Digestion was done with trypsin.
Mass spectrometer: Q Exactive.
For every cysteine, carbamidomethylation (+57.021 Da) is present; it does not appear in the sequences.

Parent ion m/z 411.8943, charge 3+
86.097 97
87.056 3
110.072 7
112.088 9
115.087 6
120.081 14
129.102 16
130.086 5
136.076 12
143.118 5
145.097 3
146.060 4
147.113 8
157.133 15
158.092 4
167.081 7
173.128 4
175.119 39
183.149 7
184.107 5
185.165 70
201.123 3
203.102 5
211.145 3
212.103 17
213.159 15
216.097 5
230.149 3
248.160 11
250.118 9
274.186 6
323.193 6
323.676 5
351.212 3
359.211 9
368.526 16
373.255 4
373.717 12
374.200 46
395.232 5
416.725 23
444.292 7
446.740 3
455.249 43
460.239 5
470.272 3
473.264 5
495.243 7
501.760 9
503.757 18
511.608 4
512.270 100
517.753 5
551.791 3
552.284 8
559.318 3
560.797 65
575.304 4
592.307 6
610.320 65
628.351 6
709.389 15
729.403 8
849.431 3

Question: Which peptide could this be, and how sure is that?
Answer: LPNYTSNLRR (99%)

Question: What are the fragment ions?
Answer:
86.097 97 immonium L/I
87.056 3 immonium N
110.072 7 none
112.088 9 immonium R-NH3
115.087 6 none
120.081 14 none
129.102 16 none
130.086 5 none
136.076 12 immonium Y
143.118 5 none
145.097 3 none
146.060 4 none
147.113 8 none
157.133 15 none
158.092 4 y1-NH3
167.081 7 none
173.128 4 none
175.119 39 y1
183.149 7 a2
184.107 5 int PN-CO
185.165 70 none
201.123 3 none
203.102 5 none
211.145 3 b2
212.103 17 int PN
213.159 15 none
216.097 5 none
230.149 3 none
248.160 11 none
250.118 9 none
274.186 6 none
323.193 6 y5(2+)
323.676 5 none
351.212 3 none
359.211 9 none
368.526 16 none
373.255 4 none
373.717 12 y6(2+)
374.200 46 y9(3+)
395.232 5 none
416.725 23 none
444.292 7 none
446.740 3 y7-NH3(2+)
455.249 43 y7(2+)
460.239 5 none
470.272 3 none
473.264 5 none
495.243 7 none
501.760 9 none
503.757 18 y8-NH3(2+)
511.608 4 none
512.270 100 y8(2+)
517.753 5 none
551.791 3 y9-H2O(2+)
552.284 8 y9-NH3(2+)
559.318 3 none
560.797 65 y9(2+)
575.304 4 none
592.307 6 none
610.320 65 none
628.351 6 y5-NH3
709.389 15 none
729.403 8 y6-NH3
849.431 3 none